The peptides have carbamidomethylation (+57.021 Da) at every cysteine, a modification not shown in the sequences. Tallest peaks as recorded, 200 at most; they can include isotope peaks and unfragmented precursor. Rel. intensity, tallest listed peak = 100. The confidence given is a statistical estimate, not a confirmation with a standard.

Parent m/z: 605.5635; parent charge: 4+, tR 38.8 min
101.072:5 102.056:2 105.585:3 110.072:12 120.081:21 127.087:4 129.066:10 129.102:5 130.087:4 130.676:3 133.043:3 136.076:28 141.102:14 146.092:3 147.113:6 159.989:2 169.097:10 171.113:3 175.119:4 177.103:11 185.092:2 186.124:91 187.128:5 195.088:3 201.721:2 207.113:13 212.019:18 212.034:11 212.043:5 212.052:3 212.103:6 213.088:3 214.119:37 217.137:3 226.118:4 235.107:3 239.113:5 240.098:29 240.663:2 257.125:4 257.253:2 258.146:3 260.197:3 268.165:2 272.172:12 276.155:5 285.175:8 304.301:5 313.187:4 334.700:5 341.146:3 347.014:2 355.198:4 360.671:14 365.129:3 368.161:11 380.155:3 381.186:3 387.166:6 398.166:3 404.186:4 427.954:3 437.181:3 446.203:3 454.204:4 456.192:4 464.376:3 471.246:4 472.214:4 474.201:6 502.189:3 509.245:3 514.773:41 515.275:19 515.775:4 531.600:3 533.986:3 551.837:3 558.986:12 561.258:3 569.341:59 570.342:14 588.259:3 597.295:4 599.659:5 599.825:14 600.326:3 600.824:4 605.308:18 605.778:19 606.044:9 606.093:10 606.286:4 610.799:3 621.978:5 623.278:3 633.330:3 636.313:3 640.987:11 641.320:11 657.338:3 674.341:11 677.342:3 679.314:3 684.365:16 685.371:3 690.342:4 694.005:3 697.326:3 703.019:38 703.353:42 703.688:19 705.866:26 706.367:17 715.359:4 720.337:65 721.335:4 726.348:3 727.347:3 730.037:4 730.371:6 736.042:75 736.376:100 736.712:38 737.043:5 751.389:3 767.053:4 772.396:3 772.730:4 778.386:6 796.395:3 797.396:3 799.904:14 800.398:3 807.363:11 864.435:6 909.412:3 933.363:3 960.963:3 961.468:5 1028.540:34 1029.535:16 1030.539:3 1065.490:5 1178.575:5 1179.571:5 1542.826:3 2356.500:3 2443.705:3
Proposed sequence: NVVSVGHQSTPDGLPQLEREEK
Posterior probability: 99%
Elemental formula: C102H167N31O37 | Calculated mass: 2418.2139 Da | Precursor mass error: +4.5 ppm | Bond coverage: 12 of 21 | Protein: Zinc finger protein 45 (ZNF45, Q02386) | Taxon: Homo sapiens | Measured neutral mass: 2418.225 Da
Fragment assignments:
101.072: immonium Q
102.056: immonium E
110.072: immonium H
129.102: y1-18
130.087: y1-17
147.113: y1
171.113: internal-GL
185.092: internal-PD-28
186.124: a2
187.128: a2 M+1
195.088: internal-GH
213.088: internal-PD
214.119: b2
226.118: internal-PQ
258.146: y2-18
268.165: internal-GLP
276.155: y2
313.187: b3
381.186: internal-SVGH
454.204: internal-HQST
514.773: y8(2+)
515.275: y8(2+) M+1
515.775: y8(2+) M+2
599.825: y10(2+)
600.326: y10(2+) M+1
600.824: y10(2+) M+2
621.978: y16(3+)
640.987: y17(3+)
641.320: y17(3+) M+1
657.338: y11(2+)
690.342: y5
703.019: y19(3+)
703.353: y19(3+) M+1
703.688: y19(3+) M+2
705.866: y12(2+)
706.367: y12(2+) M+1
715.359: b20(3+)
736.042: y20(3+)
736.376: y20(3+) M+1
736.712: y20(3+) M+2
737.043: y20(3+) M+3
799.904: y14(2+)
800.398: y14(2+) M+1
1028.540: y8
1029.535: y8 M+1
1030.539: y8 M+2

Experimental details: Sample: Homo sapiens. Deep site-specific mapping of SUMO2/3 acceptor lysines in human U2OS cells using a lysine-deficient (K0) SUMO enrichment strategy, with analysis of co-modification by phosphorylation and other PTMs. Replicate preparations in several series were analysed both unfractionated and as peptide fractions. The sample: strain: U2OS; material: cells; method: Q Exactive HF; fraction: F3. Proteins were proteolysed with trypsin. These are HCD spectra.